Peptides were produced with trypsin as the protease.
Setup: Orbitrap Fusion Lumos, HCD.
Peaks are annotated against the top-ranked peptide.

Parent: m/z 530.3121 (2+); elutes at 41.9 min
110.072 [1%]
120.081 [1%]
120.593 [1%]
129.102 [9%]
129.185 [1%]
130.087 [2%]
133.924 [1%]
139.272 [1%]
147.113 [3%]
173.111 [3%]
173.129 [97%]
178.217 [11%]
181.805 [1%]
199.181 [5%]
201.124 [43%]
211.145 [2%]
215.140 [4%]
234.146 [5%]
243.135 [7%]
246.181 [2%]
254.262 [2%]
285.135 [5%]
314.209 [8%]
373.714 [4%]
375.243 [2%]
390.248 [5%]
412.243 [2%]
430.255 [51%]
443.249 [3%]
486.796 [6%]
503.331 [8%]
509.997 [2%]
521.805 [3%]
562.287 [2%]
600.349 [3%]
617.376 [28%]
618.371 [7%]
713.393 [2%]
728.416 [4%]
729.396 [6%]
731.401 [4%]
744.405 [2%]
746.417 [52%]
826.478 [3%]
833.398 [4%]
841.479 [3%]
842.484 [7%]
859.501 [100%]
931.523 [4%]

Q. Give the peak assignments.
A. 147.113: y1+, 234.146: y2+, 390.248: y3+, 503.331: y4+, 617.376: y5+, 746.417: y6+, 373.714: y6++, 859.501: y7+, 430.255: y7++, 486.796: y8++, 201.124: b2+, 314.209: b3+, 443.249: b4+, 826.478: b7+, 129.102: y1-H2O+, 130.087: y1-NH3+, 600.349: y5-NH3+, 729.396: y6-NH3+, 842.484: y7-NH3+, 173.129: a2+, 521.805: precursor-NH3++, 215.140: internal LE-CO, 243.135: internal LE

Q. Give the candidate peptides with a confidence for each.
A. SILENLRSK (secure)

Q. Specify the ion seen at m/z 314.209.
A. The peak at m/z 314.209 belongs to b3+, i.e. the first 3 residues (SIL), charge 1+.

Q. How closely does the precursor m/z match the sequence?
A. The error is +1.2 ppm, given a calculated m/z of 530.3115.

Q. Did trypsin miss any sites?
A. The chain stayed uncut after R7, which makes 1.